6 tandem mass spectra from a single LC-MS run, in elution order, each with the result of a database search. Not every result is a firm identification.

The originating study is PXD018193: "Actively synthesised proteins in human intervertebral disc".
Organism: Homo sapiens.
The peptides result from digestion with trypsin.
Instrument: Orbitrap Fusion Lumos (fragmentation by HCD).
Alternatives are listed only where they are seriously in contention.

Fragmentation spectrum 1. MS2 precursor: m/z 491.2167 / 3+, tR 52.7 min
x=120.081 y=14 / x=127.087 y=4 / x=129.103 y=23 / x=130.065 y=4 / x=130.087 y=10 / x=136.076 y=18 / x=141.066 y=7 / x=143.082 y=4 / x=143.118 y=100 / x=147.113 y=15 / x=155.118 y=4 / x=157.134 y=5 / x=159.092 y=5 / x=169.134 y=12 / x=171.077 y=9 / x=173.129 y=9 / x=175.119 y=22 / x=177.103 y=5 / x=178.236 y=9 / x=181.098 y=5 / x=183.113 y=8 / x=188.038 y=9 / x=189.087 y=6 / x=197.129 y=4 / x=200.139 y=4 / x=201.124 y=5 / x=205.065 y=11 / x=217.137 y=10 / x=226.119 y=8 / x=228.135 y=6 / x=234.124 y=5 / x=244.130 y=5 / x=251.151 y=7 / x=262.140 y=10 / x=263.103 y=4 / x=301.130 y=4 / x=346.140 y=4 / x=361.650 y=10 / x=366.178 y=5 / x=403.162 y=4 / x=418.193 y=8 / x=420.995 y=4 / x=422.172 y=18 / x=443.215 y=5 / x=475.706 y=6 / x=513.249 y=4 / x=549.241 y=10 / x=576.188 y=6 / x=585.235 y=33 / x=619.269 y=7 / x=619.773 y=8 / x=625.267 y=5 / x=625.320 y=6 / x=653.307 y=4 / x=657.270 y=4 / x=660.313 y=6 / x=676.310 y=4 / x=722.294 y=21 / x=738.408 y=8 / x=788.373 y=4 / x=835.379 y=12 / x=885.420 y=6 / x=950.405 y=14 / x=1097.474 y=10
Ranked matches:
#1 [+57.0215]-LGM[+15.9949]FDLHYC[+57.0215]DK - 70%
Fragment assignments: 120.081 is Imm-F; 129.103 is y1-H2O; 130.087 is y1-NH3; 136.076 is Imm-Y; 143.118 is a1; 147.113 is y1; 200.139 is a2; 205.065 is internal GM[+15.9949]; 228.135 is b2; 244.130 is y2-H2O; 251.151 is internal LH; 262.140 is y2; 263.103 is internal FD; 301.130 is internal HY; 361.650 is y5²⁺; 366.178 is internal DLH; 418.193 is y6²⁺; 422.172 is y3; 475.706 is y7²⁺; 513.249 is internal FDLH; 549.241 is y8²⁺; 576.188 is internal HYC[+57.0215]D; 585.235 is y4; 722.294 is y5; 835.379 is y6; 950.405 is y7; 1097.474 is y8

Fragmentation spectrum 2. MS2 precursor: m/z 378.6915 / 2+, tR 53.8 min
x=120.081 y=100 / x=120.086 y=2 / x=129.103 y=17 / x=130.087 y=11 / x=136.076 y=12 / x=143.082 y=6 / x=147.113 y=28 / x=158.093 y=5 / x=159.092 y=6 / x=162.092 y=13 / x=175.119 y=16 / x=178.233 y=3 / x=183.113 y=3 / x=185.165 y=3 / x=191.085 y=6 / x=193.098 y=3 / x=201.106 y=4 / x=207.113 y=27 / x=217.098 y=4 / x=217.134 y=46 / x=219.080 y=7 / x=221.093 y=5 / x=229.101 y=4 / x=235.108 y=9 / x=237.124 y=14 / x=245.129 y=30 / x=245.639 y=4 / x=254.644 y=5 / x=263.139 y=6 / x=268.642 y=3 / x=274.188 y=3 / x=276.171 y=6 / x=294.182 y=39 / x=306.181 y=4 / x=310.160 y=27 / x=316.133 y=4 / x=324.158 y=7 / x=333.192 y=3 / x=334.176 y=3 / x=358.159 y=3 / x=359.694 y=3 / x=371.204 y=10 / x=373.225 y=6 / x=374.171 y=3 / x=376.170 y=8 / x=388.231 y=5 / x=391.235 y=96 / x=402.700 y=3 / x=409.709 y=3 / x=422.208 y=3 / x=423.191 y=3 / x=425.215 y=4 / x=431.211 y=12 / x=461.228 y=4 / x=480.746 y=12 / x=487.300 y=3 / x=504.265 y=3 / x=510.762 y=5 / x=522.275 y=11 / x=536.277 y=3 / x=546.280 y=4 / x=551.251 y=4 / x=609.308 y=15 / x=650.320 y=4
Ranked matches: unassigned

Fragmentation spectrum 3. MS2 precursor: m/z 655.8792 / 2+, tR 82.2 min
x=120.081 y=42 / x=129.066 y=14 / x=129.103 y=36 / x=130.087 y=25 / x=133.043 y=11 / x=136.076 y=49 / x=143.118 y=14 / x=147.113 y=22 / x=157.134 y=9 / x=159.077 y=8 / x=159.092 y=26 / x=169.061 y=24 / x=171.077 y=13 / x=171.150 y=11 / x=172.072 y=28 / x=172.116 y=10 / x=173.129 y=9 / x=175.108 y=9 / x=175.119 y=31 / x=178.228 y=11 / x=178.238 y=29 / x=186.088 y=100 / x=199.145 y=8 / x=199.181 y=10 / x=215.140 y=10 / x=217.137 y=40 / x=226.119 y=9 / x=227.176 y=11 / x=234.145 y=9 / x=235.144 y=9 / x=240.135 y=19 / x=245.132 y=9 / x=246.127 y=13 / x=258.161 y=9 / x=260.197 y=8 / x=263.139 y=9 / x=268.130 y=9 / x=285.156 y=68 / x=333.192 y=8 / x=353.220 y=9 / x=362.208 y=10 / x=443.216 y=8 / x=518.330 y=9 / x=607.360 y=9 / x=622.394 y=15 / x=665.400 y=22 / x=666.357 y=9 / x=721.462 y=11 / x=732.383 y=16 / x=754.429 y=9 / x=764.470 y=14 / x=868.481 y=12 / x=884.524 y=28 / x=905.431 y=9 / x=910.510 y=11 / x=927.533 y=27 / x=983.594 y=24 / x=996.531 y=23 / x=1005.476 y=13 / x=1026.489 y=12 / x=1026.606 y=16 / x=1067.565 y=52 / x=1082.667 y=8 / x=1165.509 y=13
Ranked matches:
#1 GQVVYVFSK[+43.0058]LK - 90%
Mass error: +3.4 ppm
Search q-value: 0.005
Fragment assignments: 120.081 is Imm-F; 129.103 is y1-H2O; 130.087 is y1-NH3; 136.076 is Imm-Y; 147.113 is y1; 169.061 is b2-NH3; 186.088 is b2; 260.197 is y2; 268.130 is b3-NH3; 285.156 is b3; 362.208 is internal VVY; 518.330 is y4; 665.400 is y5; 764.470 is y6; 910.510 is y7-NH3; 927.533 is y7; 1026.606 is y8

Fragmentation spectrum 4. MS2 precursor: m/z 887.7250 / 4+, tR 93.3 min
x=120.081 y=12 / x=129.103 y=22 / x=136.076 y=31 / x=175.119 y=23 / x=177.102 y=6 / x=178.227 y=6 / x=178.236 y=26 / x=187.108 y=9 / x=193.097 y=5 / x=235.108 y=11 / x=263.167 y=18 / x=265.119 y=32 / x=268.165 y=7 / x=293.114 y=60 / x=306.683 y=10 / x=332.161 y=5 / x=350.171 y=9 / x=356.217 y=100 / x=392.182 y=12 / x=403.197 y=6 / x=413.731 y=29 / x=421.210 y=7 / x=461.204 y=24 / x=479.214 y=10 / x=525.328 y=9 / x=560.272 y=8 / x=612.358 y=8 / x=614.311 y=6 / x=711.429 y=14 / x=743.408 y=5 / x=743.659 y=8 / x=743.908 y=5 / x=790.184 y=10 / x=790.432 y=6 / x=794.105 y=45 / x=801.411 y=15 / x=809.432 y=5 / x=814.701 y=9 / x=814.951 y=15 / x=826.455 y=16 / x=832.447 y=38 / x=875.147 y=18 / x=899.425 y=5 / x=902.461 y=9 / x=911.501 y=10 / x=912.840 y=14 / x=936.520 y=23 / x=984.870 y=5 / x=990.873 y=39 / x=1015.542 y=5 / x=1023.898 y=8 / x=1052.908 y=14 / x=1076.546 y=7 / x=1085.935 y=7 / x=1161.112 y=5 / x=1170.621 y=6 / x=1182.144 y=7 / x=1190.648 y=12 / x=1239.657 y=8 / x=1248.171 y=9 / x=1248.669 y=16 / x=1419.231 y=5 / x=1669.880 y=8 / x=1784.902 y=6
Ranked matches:
#1 YEVSVYALKDTLTSRPAQGVVTTLEN[+0.9840]VSPPRR - 90%
Mass error: +0.8 ppm
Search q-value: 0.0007
Fragment assignments: 136.076 is Imm-Y; 175.119 is y1; 187.108 is internal VS; 235.108 is internal YA; 263.167 is y4²⁺; 265.119 is a2; 293.114 is b2; 306.683 is y5²⁺; 332.161 is internal SVY-H2O; 350.171 is internal SVY; 356.217 is y6²⁺; 392.182 is b3; 413.731 is y7²⁺; 421.210 is internal SVYA; 461.204 is b4-H2O; 479.214 is b4; 525.328 is y4; 560.272 is b5-H2O; 612.358 is y5; 711.429 is y6; 794.105 is y22³⁺; 809.432 is y7-NH3; 814.701 is y30⁴⁺; 814.951 is y30⁴⁺ 13C; 826.455 is y7; 832.447 is y23³⁺; 875.147 is y24³⁺; 911.501 is y17²⁺; 912.840 is y25³⁺; 936.520 is y26³⁺; 990.873 is y27³⁺; 1023.898 is y28³⁺; 1052.908 is y29³⁺; 1085.935 is y30³⁺; 1182.144 is y22-NH3²⁺; 1190.648 is y22²⁺; 1239.657 is y23-NH3²⁺; 1248.171 is y23²⁺; 1248.669 is y23²⁺ 13C; 1419.231 is b26²⁺

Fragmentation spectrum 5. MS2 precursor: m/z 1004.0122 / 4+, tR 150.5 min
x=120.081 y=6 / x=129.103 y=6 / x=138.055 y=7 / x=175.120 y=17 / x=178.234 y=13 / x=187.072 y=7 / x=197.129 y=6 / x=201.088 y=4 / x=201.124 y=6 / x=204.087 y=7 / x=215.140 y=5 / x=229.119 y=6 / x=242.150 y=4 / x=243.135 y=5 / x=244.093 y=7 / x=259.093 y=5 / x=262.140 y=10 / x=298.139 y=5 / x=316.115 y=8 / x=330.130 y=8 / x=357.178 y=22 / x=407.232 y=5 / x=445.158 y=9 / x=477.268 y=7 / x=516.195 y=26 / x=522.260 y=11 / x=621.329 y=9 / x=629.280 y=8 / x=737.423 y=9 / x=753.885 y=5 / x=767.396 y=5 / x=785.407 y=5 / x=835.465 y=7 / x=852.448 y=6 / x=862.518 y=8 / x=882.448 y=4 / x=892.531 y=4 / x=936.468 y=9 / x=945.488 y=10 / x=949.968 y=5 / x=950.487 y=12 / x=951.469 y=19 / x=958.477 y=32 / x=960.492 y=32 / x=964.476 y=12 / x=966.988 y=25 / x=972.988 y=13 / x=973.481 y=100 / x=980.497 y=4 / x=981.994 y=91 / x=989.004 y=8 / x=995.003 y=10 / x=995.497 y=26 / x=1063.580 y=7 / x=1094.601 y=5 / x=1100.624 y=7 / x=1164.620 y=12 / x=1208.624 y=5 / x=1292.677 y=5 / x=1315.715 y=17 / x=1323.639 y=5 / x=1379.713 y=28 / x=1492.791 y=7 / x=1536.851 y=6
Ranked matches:
#1 LDQIESVITATSANTQLVLETLAQM[+15.9949]DDLQDFLSKDK as its M+3 isotope - 80%
#2 LDQIESVITATSAN[+0.9840]TQLVLETLAQM[+15.9949]DDLQDFLSKDK as its M+2 isotope - 5%
Deamidation and a 13C precursor both add about 1 Da.
Fragment assignments (best match): 120.081 is Imm-F; 129.103 is y1-H2O; 201.124 is a2; 229.119 is b2; 262.140 is y2; 357.178 is b3; 477.268 is y4; 737.423 is y6; 767.396 is b7-H2O; 785.407 is b7; 852.448 is y7; 980.497 is y8; 1208.624 is y10; 1323.639 is y11

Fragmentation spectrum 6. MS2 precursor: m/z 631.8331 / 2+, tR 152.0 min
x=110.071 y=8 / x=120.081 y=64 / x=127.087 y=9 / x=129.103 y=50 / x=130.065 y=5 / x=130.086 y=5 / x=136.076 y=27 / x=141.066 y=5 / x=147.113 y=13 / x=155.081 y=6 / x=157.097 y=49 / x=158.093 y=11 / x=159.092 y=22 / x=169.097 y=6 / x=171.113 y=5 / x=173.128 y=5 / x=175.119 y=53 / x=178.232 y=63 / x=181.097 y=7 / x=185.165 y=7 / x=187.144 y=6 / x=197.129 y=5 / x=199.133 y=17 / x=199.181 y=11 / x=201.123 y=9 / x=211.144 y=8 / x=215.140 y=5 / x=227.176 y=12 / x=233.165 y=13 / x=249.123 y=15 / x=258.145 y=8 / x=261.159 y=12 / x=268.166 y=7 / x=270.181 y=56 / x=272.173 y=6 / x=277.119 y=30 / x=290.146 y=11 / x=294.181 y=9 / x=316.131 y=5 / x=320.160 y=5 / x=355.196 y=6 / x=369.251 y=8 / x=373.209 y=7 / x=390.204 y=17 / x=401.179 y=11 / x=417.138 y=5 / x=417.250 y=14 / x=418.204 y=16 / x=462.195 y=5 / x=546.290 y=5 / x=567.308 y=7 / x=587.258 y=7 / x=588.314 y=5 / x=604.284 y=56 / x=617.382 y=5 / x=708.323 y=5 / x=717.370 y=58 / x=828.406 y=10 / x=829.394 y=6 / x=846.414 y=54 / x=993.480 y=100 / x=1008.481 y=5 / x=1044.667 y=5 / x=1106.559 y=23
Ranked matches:
#1 [+43.0058]-LIFELWQDR - 90%
Mass error: +4.8 ppm
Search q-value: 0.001
Fragment assignments: 120.081 is Imm-F; 129.103 is a1; 157.097 is b1; 158.093 is y1-NH3; 159.092 is Imm-W; 175.119 is y1; 233.165 is internal IF-CO; 249.123 is internal FE-CO; 261.159 is internal IF; 270.181 is b2; 277.119 is internal FE; 290.146 is y2; 390.204 is internal IFE; 401.179 is y3-NH3; 417.250 is b3; 418.204 is y3; 546.290 is b4; 587.258 is y4-NH3; 604.284 is y4; 717.370 is y5; 828.406 is y6-H2O; 846.414 is y6; 993.480 is y7; 1106.559 is y8